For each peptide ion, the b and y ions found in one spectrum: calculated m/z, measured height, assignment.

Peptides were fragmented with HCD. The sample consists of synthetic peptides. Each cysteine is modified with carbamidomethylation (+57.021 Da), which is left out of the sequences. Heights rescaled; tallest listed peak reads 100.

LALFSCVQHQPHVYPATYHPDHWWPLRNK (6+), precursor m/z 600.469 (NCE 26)
147.113 3 y1
185.128 65 b2
261.156 10 y2
298.213 6 b3
314.200 26 y5++
407.240 6 y6++
445.281 1 b4
450.235 5 y10+++
495.921 3 y11+++
500.280 14 y7++
530.341 4 y4
550.276 1 y12+++
568.809 7 y8++
592.798 1 b10++
627.394 100 y5
639.988 12 y15+++
674.849 27 y10++
694.343 10 y16+++
709.854 1 b12++
727.366 6 y17+++
743.379 5 y11++
805.403 3 y19+++
813.473 8 y6
821.395 3 b21+++
867.081 3 b22+++
875.434 2 y13++
959.479 6 y15++
1041.011 3 y16++
1207.601 1 y19++

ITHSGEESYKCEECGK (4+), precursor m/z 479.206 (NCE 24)
147.113 1 y1
204.134 2 y2
215.139 1 b2
248.629 1 b5++
313.151 9 b6++
352.198 2 b3
358.485 2 y8+++
364.165 8 y3
377.672 9 b7++
378.180 3 b10+++
387.495 5 y9+++
391.644 3 y6++
421.188 3 b8++
430.509 1 y10+++
431.524 1 b11+++
439.230 1 b4
455.691 8 y7++
493.208 4 y4
496.251 2 b5
521.541 1 y13+++
537.223 17 y8++
566.767 1 b10++
567.228 6 y14+++
580.739 52 y9++
589.903 2 b15+++
600.910 100 y15+++
622.250 3 y5
625.294 13 b6
645.260 23 y10++
709.782 3 y11++
711.304 3 b12++
738.292 2 y12++
754.337 5 b7
775.825 1 b13++
781.809 12 y13++
841.369 1 b8
910.376 1 y7

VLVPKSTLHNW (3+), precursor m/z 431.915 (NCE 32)
205.097 34 y1
213.160 43 b2
319.140 21 y2
443.233 12 y7++
456.199 24 y3
491.759 100 y8++
541.293 9 y9++
569.283 6 y4
670.331 9 y5
757.363 46 y6
885.458 27 y7
982.510 35 y8

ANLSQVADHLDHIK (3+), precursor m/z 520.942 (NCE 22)
186.087 41 b2
260.197 1 y2
299.171 10 b3
381.716 1 y6++
386.203 2 b4
397.256 2 y3
439.230 1 y7++
474.749 8 y8++
512.283 1 y4
514.262 1 b5
524.283 16 y9++
582.786 1 b11++
588.312 38 y10++
613.330 1 b6
625.367 1 y5
631.828 100 y11++
651.315 1 b12++
684.367 1 b7
688.370 97 y12++
707.857 1 b13++
745.392 14 y13++
762.426 1 y6
877.453 1 y7
948.490 2 y8
1047.558 1 y9